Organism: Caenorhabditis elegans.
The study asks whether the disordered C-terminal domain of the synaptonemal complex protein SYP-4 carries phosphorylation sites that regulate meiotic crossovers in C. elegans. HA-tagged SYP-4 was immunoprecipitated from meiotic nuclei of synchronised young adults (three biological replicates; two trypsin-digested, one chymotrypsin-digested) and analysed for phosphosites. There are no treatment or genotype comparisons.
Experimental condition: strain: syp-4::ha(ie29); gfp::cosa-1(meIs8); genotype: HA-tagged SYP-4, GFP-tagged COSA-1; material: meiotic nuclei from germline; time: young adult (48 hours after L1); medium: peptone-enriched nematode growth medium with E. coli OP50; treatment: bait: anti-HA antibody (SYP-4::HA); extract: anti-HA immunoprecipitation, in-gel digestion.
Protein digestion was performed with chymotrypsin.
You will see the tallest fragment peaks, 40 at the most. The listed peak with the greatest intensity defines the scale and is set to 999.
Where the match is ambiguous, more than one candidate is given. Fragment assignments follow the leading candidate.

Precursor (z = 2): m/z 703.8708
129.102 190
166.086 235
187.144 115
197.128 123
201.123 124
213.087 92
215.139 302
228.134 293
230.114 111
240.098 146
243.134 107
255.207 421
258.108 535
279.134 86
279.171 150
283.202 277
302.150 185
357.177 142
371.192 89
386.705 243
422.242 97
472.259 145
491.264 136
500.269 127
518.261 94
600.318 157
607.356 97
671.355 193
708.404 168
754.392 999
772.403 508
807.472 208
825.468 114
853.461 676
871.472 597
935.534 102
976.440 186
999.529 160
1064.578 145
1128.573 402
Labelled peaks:
166.086,y1
201.123,int(TV)
215.139,int(EI-28)
228.134,int(VQ)
230.114,int(QE-28)
240.098,int(QE-18)
243.134,int(EI)
258.108,int(QE)
279.171,y2
357.177,int(VQE)
371.192,int(QEI)
386.705,b7^2+
472.259,b4
491.264,b9-18^2+
500.269,b9^2+
518.261,y4-18
600.318,b5
607.356,b6-64
671.355,b6
708.404,b7-64
754.392,b7-18
772.403,b7
807.472,b8-64
853.461,b8-18
871.472,b8
935.534,b9-64
999.529,b9
1064.578,b10-64
1128.573,b10
Candidates:
1. M(ox)PKVQATVQEIF 99%
Chemical formula: C63H103N15O19S; Calculated mass: 1405.7275 Da; Matched intensity: 80%; Cleavages seen: 8 of 11; Source protein: Heat shock protein hsp-6 (hsp-6, P11141); Protein positions: 371-382; Taxon: Caenorhabditis elegans; Specificity: one end was not made by the enzyme; Order taken from the database: M1-V4